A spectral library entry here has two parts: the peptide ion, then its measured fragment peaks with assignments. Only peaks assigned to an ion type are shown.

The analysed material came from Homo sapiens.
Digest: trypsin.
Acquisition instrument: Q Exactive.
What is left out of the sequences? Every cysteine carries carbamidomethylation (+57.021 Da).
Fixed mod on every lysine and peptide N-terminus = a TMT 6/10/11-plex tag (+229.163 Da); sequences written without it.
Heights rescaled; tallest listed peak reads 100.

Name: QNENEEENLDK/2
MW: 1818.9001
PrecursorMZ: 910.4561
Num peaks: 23
230.169 100 intact tag
330.232 14 a1
358.227 20 b1
376.274 51 y1
444.275 4 a2
472.271 12 b2
491.303 8 y2
573.318 10 a3
601.312 11 b3
604.386 4 y3
687.361 3 a4
698.331 3 b4-17
715.357 9 b4
718.429 5 y4
816.404 8 a5
844.399 9 b5
847.469 3 y5
945.447 3 a6
973.440 9 b6
1087.548 3 y7-18
1102.483 9 b7
1216.529 7 b8
1444.629 11 b10
P(correct): 99%

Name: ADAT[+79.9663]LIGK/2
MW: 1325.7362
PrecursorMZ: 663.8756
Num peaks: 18
230.170 100 intact tag
273.212 11 a1
301.207 12 b1
376.275 41 y1
416.233 47 b2
433.296 34 y2
459.276 4 a3
487.271 9 b3
505.262 10 y7-17^2
546.380 18 y3
570.306 30 b4-98
614.886 34 precursor-98^2
659.463 14 y4
683.391 18 b5-98
742.500 6 y5-98
796.475 8 b6-98
813.538 10 y6-98
928.558 3 y7-98
P(correct): 99%

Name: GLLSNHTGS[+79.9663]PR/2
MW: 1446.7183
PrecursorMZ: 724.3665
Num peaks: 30
110.071 54 Imm-H
112.087 12 Imm-R-17
158.092 10 y1-17
175.119 65 y1
230.170 81 intact tag
254.160 6 y2-18
255.144 20 y2-17
259.196 10 a1
272.171 100 y2
287.191 44 b1
341.193 6 y3-98
372.280 31 a2
398.213 10 y4-98
400.275 51 b2
485.364 9 a3
499.261 8 y5-98
513.359 33 b3
600.390 26 b4
636.316 10 y6-98
675.376 81 precursor-98^2
686.439 13 a5
696.422 10 b5-18
714.432 59 b5
750.364 5 y7-98
823.496 20 a6
837.394 14 y8-98
851.491 17 b6
950.476 11 y9-98
952.543 7 b7
1078.579 13 b9-98
P(correct): 99%

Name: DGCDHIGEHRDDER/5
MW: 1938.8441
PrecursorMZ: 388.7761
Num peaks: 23
110.071 100 Imm-H
112.087 7 Imm-R-17
133.043 5 Imm-C(cam)
158.092 7 y1-17
175.119 33 y1
225.098 6 int. DH-28
230.170 34 intact tag
253.093 15 int. DH
286.150 4 y2-18
287.135 4 y2-17
304.161 44 y2
345.196 28 b1
374.223 5 a2
387.161 4 int. RDD
402.217 10 b2
414.190 7 y6^2
419.186 4 y3
507.224 6 y8^2
524.220 7 int. HRDD
534.215 4 y4
562.248 3 b3
563.766 3 y9^2
677.277 7 b4
P(correct): 99%